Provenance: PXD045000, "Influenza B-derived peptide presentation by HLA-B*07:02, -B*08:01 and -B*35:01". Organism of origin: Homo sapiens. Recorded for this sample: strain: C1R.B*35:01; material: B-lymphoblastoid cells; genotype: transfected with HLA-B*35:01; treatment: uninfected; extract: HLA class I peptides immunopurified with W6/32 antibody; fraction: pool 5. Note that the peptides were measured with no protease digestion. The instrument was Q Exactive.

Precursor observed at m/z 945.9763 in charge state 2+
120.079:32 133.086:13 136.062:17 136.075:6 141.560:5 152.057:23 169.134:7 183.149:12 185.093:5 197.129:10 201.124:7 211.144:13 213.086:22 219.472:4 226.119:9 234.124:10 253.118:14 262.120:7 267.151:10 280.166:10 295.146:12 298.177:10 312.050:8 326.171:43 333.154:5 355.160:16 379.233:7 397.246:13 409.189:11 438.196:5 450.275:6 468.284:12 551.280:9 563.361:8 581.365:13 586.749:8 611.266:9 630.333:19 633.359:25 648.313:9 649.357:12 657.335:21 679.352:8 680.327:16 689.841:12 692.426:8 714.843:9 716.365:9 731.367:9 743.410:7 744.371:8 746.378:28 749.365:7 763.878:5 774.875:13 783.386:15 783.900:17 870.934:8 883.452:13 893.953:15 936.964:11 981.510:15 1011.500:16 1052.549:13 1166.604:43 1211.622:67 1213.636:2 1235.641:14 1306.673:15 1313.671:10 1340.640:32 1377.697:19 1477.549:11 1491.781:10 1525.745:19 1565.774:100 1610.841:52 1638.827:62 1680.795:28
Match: LPDPQESIQRAAANFFS
Posterior probability: 99%
Alternative assignments: none close
PTMs: none | Elemental formula: C84H127N23O27 | Error: +5.7 ppm | Intensity explained: 57% | Bond coverage: 11 of 16 | Protein match: Serotransferrin (TF, Q29443) | Position in protein: 157-173 | Taxon: Bos taurus
Peak assignments:
y14 1565.774
y11 1211.622
b15 1638.827
b3 326.171
y12 1340.640
imm. F 120.079
b14++ 746.378
y15 1680.795
internal-PD 213.086
b13 1377.697
internal-PQE 355.160
b6 680.327
y9 1011.500
b12 1306.673
y14++ 783.386
y2 253.118
b11 1235.641
y8 883.452
y14-NH3++ 774.875
b2 211.144
a2 183.149
internal-FF 295.146
p-H2O++ 936.964
internal-NFF 409.189
b14 1491.781
internal-FF-CO 267.151
internal-NF-CO 234.124
a3 298.177
internal-PQ 226.119
b5 551.280
internal-SI 201.124
internal-NF 262.120
internal-PDPQ 438.196
internal-ANF 333.154
internal-PD-CO 185.093